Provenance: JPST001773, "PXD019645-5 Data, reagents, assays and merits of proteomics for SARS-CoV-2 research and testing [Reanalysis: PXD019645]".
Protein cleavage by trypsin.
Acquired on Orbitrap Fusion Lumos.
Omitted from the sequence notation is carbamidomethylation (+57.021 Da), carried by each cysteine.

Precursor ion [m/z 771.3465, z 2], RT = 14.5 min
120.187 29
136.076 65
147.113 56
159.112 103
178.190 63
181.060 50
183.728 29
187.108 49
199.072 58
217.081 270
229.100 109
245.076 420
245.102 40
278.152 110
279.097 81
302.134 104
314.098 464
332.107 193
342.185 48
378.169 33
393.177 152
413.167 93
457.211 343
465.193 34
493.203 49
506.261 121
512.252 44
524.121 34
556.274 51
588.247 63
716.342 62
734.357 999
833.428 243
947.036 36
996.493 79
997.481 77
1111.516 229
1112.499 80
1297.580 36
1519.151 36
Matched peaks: Y immonium (136.076), y1 (147.113), int(SV-CO) (159.112), int(SV) (187.108), a2 (217.081), int(PM) (229.100), b2 (245.076), y2 (278.152), int(DY) (279.097), int(SVD) (302.134), b3-H2O (314.098), b3 (332.107), int(PML) (342.185), y3 (393.177), b4-H2O (413.167), int(PMLD) (457.211), y4 (506.261), int(PMLDM) (588.247), y6-H2O (716.342), y6 (734.357), y7 (833.428), y8 (996.493), y9 (1111.516)
Ranked matches:
* DESVDYVPMLDMK, 0.99
Modifications: none | Calculated mass: 1540.6789 Da | Share of listed intensity explained: 85% | Backbone bonds with an ion: 10 of 12 | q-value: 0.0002